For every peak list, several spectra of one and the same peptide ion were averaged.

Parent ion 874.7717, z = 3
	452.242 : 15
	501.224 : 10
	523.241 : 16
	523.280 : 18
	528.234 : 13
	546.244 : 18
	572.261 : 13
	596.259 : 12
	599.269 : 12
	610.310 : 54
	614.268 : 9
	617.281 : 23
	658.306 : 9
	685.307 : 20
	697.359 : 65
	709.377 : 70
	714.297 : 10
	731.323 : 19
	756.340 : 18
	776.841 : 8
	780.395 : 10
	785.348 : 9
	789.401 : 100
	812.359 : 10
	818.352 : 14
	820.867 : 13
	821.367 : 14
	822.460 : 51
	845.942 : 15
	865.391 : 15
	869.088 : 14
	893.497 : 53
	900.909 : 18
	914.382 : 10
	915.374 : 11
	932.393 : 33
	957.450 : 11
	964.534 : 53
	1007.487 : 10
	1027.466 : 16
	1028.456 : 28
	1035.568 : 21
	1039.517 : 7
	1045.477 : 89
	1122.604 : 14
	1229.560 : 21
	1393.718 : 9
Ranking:
1. TASQSAANSNLPSPSSSAAALVSAFASK, very strong
Modified residues: none; Intensity explained: 81%
Peak identities: 452.242 (y4), 501.224 (PSSSAA internal), 523.280 (y5), 528.234 (b6-18), 546.244 (b6), 599.269 (b7-18), 610.310 (y6), 617.281 (b7), 697.359 (y15(2+)), 709.377 (y7), 714.297 (b8-17), 731.323 (b8), 780.395 (y17-18(2+)), 789.401 (y17(2+)), 818.352 (b9), 822.460 (y8), 845.942 (y18(2+)), 869.088 (precursor-17(3+)), 893.497 (y9), 914.382 (b10-18), 915.374 (b10-17), 932.393 (b10), 964.534 (y10), 1027.466 (b11-18), 1028.456 (b11-17), 1035.568 (y11), 1045.477 (b11), 1122.604 (y12), 1229.560 (b13), 1393.718 (y15)

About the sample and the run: Source organism: Zea mays. For these spectra the fragmentation method was CID.